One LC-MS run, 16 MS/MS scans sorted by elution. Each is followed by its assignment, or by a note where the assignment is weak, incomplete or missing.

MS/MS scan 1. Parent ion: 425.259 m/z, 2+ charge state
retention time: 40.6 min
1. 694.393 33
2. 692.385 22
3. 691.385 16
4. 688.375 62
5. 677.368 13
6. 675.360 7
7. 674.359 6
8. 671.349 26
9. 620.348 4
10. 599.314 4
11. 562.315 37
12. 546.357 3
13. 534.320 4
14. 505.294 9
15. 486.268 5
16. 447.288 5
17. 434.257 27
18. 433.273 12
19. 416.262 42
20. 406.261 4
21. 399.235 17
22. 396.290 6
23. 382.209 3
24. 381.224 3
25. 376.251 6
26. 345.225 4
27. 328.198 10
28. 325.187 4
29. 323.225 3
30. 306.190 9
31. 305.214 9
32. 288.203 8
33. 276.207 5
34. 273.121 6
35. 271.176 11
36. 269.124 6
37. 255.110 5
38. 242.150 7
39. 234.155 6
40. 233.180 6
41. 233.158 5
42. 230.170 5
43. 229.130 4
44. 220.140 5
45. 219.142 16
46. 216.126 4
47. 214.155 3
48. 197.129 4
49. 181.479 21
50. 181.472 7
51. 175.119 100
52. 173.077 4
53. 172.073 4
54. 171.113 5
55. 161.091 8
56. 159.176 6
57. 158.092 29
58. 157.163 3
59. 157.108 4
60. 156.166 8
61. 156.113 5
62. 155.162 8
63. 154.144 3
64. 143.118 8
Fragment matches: no assignments
Candidates, best first: not identified
Observed mass: 848.503 Da

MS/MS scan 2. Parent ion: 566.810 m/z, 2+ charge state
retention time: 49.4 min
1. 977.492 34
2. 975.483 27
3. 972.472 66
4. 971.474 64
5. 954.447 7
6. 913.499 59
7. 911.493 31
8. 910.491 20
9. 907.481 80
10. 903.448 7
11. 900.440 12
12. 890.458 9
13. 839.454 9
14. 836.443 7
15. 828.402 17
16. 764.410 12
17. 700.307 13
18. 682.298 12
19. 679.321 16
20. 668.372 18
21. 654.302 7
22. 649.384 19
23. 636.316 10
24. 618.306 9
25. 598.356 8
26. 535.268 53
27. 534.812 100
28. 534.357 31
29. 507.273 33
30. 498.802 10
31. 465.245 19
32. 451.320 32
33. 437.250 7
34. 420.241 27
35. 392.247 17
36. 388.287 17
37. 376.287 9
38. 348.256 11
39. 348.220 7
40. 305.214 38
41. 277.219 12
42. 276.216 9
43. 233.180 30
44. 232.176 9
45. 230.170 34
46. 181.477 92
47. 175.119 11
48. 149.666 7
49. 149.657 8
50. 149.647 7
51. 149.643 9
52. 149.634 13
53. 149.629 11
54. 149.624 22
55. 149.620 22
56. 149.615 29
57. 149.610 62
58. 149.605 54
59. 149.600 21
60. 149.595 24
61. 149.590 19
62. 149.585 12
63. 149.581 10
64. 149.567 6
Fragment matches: no assignments
Candidates, best first: none found
Observed mass: 1131.605 Da

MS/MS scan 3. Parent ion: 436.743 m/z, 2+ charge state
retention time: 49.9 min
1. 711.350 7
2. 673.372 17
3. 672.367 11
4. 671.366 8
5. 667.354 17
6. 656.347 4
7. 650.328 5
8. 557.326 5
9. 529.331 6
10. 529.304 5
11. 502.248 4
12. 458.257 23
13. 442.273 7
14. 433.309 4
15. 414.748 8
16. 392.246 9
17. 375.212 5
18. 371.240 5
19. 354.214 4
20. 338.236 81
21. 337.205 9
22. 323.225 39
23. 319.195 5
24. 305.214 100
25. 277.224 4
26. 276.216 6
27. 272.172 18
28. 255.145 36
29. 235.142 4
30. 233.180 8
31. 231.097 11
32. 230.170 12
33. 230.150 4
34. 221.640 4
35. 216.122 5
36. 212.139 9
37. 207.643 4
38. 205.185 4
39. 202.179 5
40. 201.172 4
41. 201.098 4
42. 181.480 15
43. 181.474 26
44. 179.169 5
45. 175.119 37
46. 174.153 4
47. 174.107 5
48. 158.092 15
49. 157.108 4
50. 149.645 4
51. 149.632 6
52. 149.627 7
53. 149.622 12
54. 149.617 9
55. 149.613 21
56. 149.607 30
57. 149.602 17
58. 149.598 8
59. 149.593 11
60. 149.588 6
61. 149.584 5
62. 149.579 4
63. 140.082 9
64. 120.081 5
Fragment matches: no assignments
Candidates, best first: unknown
Observed mass: 871.471 Da

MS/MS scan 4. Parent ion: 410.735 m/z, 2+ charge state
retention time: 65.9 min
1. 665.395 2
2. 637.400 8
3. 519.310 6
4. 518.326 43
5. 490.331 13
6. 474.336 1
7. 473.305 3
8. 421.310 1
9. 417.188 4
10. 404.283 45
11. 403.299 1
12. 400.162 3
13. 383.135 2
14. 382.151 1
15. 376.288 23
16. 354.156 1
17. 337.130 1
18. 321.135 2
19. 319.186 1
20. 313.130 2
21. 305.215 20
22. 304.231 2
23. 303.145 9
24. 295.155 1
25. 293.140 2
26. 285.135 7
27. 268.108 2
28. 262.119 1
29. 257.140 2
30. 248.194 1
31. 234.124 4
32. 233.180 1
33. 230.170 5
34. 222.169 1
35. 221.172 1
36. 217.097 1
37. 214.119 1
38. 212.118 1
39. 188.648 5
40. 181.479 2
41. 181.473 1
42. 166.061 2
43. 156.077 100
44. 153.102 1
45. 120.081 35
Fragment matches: no assignments
Candidates, best first: unidentified
Observed mass: 819.455 Da

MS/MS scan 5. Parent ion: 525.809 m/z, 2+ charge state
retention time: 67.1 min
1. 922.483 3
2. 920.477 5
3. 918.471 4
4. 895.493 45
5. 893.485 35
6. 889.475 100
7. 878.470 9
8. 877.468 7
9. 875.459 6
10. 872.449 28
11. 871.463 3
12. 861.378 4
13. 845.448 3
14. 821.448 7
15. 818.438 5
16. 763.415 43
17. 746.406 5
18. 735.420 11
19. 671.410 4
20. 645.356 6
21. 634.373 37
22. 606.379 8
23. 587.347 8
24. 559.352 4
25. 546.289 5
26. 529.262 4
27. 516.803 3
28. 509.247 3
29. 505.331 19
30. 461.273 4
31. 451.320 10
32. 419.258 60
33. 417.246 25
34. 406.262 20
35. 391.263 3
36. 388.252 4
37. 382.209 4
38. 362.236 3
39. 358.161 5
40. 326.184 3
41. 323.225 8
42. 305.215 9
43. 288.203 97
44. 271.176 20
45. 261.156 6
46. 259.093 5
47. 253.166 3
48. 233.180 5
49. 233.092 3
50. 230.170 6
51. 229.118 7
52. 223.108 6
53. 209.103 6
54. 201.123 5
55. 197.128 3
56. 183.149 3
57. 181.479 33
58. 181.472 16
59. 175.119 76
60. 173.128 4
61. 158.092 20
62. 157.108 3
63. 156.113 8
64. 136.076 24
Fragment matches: no assignments
Candidates, best first: no reliable match
Observed mass: 1049.603 Da

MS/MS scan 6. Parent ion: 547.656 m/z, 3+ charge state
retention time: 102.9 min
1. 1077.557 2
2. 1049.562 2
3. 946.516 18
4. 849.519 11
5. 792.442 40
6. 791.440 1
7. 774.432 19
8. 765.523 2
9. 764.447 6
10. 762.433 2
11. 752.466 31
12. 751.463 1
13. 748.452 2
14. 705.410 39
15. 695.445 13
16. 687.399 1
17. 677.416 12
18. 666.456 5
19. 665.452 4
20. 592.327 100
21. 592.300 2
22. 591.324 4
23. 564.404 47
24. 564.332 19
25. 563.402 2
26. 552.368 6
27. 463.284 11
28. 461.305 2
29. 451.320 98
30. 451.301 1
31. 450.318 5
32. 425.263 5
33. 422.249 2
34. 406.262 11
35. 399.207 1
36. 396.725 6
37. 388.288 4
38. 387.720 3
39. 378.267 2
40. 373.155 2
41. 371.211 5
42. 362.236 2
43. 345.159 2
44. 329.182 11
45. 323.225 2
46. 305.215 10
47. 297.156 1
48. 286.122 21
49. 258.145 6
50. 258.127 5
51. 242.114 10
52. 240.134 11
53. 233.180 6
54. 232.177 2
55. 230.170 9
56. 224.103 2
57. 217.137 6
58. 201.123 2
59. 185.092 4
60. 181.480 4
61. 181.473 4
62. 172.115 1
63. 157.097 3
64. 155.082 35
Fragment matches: no assignments
Candidates, best first: not identified
Observed mass: 1639.946 Da

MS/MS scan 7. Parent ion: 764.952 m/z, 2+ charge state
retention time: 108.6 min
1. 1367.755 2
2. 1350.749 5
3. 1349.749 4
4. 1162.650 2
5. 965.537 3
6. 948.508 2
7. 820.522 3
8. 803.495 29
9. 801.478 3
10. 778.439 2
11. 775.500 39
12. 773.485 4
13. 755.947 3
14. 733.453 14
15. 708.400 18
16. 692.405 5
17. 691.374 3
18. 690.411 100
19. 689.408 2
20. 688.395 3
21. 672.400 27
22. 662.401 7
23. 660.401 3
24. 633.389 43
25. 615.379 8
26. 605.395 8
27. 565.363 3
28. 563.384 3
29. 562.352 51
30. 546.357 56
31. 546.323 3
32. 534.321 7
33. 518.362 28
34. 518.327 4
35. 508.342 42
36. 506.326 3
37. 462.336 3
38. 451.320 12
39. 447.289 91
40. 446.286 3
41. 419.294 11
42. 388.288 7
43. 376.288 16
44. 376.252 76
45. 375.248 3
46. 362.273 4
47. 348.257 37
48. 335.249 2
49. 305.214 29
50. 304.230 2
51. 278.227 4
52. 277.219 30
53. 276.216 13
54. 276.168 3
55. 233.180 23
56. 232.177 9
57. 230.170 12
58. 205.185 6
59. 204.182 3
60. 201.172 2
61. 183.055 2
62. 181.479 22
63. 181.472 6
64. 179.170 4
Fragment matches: no assignments
Candidates, best first: none found
Observed mass: 1527.889 Da

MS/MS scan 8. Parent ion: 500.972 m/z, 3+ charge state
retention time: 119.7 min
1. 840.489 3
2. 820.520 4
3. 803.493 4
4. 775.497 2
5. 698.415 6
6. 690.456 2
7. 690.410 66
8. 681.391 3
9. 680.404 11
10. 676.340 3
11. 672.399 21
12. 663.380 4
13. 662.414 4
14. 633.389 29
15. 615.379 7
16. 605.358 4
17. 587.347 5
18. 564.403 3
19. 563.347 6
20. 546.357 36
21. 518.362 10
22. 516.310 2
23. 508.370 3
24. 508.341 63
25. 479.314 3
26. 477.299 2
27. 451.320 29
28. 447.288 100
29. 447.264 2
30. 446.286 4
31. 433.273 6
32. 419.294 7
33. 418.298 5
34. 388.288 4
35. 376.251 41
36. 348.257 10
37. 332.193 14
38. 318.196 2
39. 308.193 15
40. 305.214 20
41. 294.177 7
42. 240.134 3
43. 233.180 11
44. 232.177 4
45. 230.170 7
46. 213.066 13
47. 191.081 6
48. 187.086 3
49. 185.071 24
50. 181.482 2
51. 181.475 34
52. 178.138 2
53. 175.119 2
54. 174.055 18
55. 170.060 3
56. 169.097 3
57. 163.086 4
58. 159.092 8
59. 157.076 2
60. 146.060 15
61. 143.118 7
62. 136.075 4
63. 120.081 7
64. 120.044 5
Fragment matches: no assignments
Candidates, best first: not identified
Observed mass: 1499.894 Da

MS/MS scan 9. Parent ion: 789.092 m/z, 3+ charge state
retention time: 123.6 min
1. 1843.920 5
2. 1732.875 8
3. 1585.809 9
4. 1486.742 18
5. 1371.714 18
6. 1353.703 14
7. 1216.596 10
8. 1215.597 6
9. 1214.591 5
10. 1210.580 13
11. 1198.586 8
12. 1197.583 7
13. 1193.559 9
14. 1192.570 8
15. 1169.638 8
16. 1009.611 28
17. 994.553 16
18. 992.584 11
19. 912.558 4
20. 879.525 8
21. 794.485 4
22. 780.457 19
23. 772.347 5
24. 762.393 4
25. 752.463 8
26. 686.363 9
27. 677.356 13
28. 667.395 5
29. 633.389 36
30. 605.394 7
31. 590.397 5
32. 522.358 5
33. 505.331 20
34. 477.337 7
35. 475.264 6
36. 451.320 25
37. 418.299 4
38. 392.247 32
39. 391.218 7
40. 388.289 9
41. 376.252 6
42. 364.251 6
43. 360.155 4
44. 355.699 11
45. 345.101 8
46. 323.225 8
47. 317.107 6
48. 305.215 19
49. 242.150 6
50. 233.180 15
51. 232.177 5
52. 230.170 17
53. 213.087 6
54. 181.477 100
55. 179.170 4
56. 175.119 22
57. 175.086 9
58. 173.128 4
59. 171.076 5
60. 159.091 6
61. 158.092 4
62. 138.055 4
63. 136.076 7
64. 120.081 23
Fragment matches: no assignments
Candidates, best first: no confident match
Observed mass: 2364.254 Da

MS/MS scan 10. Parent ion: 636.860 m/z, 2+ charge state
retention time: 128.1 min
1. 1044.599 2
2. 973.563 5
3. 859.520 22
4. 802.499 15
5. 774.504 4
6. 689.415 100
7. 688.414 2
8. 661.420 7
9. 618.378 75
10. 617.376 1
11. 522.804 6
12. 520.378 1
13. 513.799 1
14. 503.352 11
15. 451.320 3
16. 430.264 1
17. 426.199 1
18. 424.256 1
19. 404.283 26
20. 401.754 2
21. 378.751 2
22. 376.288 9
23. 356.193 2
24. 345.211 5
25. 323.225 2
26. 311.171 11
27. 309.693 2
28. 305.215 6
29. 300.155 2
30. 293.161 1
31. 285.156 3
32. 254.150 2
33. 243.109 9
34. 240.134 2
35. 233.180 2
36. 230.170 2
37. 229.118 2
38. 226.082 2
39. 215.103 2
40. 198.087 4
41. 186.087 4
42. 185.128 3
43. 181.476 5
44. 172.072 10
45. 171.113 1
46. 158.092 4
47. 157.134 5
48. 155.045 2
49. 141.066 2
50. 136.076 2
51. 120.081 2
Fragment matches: no assignments
Candidates, best first: unknown
Observed mass: 1271.705 Da

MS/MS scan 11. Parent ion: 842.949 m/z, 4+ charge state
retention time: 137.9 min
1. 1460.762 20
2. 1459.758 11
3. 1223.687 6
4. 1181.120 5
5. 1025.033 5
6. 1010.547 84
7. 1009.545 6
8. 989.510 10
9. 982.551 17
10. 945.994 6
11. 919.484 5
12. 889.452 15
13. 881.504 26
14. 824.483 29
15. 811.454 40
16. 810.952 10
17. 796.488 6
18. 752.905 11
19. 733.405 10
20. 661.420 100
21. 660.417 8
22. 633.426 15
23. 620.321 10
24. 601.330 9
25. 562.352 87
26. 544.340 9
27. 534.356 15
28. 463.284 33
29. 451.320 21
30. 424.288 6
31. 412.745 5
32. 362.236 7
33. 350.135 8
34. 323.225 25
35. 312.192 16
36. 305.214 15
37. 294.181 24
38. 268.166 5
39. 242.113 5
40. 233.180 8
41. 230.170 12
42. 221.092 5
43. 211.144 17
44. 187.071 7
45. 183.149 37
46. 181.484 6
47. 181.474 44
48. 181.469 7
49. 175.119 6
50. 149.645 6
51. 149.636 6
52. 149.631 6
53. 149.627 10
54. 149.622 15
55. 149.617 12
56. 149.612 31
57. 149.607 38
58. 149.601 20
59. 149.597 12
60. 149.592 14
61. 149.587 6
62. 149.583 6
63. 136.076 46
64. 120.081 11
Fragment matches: no assignments
Candidates, best first: none found
Observed mass: 3367.767 Da

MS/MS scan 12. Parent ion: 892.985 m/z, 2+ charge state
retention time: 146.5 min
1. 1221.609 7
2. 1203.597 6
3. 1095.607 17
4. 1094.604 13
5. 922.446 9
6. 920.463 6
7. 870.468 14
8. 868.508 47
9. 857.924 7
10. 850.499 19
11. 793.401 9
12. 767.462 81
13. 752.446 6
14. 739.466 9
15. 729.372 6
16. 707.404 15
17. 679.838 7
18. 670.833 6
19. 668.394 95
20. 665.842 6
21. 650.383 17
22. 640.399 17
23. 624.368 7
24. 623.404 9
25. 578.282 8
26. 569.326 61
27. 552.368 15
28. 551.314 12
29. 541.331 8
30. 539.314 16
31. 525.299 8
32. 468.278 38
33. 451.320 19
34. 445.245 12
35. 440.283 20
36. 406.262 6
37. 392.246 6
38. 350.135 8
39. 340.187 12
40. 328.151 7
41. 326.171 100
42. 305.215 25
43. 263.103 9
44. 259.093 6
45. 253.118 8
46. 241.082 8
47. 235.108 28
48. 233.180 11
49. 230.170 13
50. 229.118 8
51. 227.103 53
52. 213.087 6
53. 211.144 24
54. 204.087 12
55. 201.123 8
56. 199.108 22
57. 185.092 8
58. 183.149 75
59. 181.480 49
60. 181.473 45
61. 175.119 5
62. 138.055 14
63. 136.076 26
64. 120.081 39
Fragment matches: 120.08 imm F; 136.08 imm Y; 183.15 int(LP-CO); 199.11 int(TP); 201.12 int(TV); 211.14 int(LP); 227.10 int(PE); 229.12 int(ID); 235.11 y2-H2O; 253.12 y2; 263.10 int(DF); 305.22 tag ion; 326.17 int(PID); 328.15 int(TPE); 340.19 int(PEL); 350.14 y3-H2O; 440.28 a1; 468.28 b1; 541.33 a2; 551.31 b2-H2O; 569.33 b2; 578.28 y5; 640.40 a3; 650.38 b3-H2O; 668.39 b3; 739.47 a4; 767.46 b4; 850.50 b5-H2O; 868.51 b5; 1094.60 b7; 1095.61 b7 13C
Candidates, best first:
1. [TMTpro]-YTVVTPELPIDFS: fairly high, 90%
Observed mass: 1783.955 Da
Residues the ladder does not order: P6-E7, P9-D11, F12-S13

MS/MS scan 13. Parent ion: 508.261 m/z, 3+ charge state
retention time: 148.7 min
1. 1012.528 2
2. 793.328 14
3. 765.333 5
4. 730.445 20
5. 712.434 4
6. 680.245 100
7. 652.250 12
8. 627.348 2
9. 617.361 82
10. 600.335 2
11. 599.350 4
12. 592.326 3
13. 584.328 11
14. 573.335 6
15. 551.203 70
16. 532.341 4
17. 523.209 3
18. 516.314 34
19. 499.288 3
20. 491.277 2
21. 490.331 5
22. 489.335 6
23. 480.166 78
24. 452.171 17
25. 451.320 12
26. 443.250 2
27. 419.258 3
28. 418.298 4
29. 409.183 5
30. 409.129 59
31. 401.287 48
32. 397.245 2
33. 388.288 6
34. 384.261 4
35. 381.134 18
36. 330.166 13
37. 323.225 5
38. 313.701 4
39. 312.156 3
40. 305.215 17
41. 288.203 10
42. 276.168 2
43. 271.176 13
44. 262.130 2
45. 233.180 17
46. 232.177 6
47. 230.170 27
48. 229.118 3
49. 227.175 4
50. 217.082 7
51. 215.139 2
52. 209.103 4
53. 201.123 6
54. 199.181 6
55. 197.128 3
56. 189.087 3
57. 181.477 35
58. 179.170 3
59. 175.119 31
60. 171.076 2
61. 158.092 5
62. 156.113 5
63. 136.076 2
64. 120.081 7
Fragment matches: no assignments
Candidates, best first: unassigned
Observed mass: 1521.761 Da

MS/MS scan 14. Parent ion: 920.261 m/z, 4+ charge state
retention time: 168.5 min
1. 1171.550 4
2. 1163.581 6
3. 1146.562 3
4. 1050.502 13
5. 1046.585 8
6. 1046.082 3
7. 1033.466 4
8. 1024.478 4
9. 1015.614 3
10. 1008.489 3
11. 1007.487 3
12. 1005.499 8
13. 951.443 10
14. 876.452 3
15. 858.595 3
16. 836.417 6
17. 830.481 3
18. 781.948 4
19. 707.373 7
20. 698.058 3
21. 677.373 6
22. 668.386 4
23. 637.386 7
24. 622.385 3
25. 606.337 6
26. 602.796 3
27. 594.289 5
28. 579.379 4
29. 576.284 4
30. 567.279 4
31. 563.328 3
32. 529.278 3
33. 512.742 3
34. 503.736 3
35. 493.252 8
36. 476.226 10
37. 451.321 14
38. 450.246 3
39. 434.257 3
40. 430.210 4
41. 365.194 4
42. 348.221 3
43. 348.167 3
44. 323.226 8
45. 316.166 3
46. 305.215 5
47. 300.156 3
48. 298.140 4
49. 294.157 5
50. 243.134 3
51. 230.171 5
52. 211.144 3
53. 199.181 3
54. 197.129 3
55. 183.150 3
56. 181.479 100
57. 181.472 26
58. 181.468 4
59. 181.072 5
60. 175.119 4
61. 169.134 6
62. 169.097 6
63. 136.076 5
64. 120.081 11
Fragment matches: no assignments
Candidates, best first: unassigned
Observed mass: 3677.015 Da

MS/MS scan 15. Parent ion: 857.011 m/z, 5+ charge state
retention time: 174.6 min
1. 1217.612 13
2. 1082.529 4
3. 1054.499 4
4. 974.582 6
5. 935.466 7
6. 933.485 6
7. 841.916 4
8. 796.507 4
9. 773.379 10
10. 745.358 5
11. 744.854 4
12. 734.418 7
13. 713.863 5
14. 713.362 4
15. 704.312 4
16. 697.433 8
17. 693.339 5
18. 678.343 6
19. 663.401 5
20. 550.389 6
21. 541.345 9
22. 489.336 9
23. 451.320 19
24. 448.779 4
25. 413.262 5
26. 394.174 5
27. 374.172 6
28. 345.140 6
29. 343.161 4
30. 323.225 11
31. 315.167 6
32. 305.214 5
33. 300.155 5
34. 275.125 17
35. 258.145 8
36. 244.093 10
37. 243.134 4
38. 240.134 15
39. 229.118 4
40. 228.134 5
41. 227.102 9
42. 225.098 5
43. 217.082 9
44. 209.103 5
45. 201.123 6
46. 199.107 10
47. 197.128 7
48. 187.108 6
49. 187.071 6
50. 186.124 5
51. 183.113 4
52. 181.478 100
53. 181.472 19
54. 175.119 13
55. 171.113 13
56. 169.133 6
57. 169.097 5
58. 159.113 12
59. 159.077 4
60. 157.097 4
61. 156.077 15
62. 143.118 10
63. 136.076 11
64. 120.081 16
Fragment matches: no assignments
Candidates, best first: unidentified
Observed mass: 4280.019 Da

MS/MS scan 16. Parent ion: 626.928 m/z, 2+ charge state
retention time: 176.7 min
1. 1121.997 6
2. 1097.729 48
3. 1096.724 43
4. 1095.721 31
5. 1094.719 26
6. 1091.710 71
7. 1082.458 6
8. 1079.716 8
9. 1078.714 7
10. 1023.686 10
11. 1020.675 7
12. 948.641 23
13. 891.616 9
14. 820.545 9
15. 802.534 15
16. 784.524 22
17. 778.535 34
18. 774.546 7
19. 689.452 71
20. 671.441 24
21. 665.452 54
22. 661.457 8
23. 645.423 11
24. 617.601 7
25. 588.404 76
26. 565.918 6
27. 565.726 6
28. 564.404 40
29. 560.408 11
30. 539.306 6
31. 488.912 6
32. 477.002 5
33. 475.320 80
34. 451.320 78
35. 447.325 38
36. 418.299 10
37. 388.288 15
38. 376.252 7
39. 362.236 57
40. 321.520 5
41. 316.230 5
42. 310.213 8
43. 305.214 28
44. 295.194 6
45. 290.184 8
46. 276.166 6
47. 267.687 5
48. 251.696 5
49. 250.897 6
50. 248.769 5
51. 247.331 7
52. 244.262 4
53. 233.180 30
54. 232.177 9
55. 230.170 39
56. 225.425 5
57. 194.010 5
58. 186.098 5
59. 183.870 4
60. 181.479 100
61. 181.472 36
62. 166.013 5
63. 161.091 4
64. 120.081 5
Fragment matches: no assignments
Candidates, best first: unknown
Observed mass: 1251.841 Da

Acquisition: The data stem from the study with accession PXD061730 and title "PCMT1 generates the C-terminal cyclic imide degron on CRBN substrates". The study covers Homo sapiens and Mus musculus. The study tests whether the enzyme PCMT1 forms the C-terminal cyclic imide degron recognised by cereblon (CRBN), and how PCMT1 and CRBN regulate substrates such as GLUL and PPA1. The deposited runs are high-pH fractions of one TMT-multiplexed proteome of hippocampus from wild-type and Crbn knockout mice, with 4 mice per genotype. The sample: run type: fraction series; material: hippocampus; tmt channels: wild type and Crbn knockout mice (4 each); fraction: 10. Cleaved with trypsin. Acquisition: HCD on Orbitrap Eclipse.